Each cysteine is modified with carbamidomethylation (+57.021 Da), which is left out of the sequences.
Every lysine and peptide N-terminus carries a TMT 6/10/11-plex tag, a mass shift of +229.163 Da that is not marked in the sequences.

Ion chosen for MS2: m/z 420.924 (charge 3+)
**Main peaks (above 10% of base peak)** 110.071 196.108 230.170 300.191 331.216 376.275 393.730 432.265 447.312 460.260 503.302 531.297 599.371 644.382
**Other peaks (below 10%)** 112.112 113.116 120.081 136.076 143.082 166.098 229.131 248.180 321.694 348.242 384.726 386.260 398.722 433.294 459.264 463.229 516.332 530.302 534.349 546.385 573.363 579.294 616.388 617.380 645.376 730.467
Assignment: EATLGSPK
Confidence in the match: 75%
Neutral mass: 1259.750 Da
Annotated peaks: 376.275 y1 | 617.380 y4 | 730.467 y5 | 531.297 b3 | 644.382 b4 | 599.371 y4-H2O | 300.191 y4-H2O++ | 331.216 a1 | 503.302 a3 | 616.388 a4 | 230.170 tag ion

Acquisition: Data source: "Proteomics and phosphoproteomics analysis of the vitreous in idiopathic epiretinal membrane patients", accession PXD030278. Derived from Homo sapiens. Sample conditions: material: vitreous humor. The digest was prepared with trypsin. Note that the data were acquired on Orbitrap Exploris 480 with HCD fragmentation.